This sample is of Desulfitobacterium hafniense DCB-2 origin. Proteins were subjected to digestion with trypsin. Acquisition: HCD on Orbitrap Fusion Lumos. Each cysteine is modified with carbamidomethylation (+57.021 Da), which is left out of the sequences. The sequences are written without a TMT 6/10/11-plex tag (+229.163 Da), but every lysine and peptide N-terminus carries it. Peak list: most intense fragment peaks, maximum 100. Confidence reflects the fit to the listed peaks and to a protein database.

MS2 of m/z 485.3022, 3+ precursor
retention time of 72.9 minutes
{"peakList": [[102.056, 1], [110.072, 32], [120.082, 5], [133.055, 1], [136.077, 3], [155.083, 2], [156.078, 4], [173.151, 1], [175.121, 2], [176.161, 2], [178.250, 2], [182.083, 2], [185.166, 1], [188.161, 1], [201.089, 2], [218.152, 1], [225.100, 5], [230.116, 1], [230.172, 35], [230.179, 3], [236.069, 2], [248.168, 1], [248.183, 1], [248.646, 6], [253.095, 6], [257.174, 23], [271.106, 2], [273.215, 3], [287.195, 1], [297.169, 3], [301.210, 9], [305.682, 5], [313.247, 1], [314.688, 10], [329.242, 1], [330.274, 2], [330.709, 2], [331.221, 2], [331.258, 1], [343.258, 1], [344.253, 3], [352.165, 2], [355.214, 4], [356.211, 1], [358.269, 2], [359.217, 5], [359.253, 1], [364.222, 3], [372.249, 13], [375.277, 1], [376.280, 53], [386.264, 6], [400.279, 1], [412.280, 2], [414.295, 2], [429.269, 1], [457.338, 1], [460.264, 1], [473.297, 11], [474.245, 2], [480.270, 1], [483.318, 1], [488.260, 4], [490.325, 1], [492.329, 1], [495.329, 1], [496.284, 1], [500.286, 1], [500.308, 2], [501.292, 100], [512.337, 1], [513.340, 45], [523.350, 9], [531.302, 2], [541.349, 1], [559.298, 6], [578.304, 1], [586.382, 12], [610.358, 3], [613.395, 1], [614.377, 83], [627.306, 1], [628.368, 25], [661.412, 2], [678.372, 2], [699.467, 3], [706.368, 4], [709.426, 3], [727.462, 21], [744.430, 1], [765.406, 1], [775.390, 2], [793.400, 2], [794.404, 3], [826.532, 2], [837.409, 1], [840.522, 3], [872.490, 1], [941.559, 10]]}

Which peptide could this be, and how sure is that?
AAQ(deam)IIVDHK, secure, 99%

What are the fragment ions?
110.072 (imm H), 201.089 (int(AQ(deam))), 225.100 (int(DH-CO)), 230.172 (whole tag), 253.095 (int(DH)), 257.174 (y2++), 273.215 (a1), 301.210 (b1), 305.682 (y3-H2O++), 314.688 (y3++), 344.253 (a2), 352.165 (int(VDH)), 355.214 (y4-H2O++), 358.269 (y1-H2O), 359.253 (y1-NH3), 364.222 (y4++), 372.249 (b2), 376.280 (y1), 473.297 (a3), 495.329 (y2-H2O), 501.292 (b3), 513.340 (y2), 531.302 (b8-NH3++), 586.382 (a4), 610.358 (y3-H2O), 614.377 (b4), 628.368 (y3), 699.467 (a5), 709.426 (y4-H2O), 727.462 (b5), 826.532 (b6), 840.522 (y5), 941.559 (b7)

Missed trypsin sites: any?
No site was missed.

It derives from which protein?
Dinitrogenase iron-molybdenum cofactor biosynthesis protein (Dhaf_1982, B8FRA7), residues 54 to 62.